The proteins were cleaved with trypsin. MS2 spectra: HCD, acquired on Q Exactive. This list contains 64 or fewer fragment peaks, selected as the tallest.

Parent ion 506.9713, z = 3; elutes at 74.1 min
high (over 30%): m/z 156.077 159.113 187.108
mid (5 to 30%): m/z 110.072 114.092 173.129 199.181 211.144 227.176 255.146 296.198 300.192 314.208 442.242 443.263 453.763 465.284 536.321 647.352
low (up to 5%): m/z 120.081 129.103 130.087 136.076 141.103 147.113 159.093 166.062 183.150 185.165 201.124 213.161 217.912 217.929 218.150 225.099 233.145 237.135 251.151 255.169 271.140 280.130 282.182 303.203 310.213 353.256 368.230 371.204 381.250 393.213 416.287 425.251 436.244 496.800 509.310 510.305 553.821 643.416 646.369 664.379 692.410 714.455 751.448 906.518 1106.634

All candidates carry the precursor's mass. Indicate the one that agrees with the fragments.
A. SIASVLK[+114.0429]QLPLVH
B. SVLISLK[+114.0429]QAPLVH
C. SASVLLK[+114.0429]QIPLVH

Final answer: B, SVLISLK[+114.0429]QAPLVH. The b and y ions that match come to 6 for A, 14 for B and 5 for C.

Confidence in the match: firm, 99%
Fragment annotation:
- 110.072: imm H
- 156.077: y1
- 159.113: a2
- 173.129: internal IS-CO
- 183.150: internal PL-CO
- 185.165: internal VL-CO
- 187.108: b2
- 199.181: internal LI-CO
- 201.124: internal IS
- 211.144: internal PL
- 213.161: internal VL
- 227.176: internal LI
- 233.145: y4^2
- 237.135: y2-H2O
- 255.146: y2
- 282.182: b3-H2O
- 296.198: internal LIS-H2O
- 300.192: b3
- 310.213: internal PLV
- 314.208: internal LIS
- 368.230: y3
- 371.204: internal K[+114.0429]Q
- 381.250: internal APLV
- 425.251: internal SLK[+114.0429]-H2O
- 442.242: internal K[+114.0429]QA
- 443.263: internal SLK[+114.0429]
- 453.763: y7^2
- 465.284: y4
- 510.305: y8^2
- 536.321: y5
- 553.821: y9^2
- 647.352: y6-NH3
- 664.379: y6
- 906.518: y7
- 1106.634: y9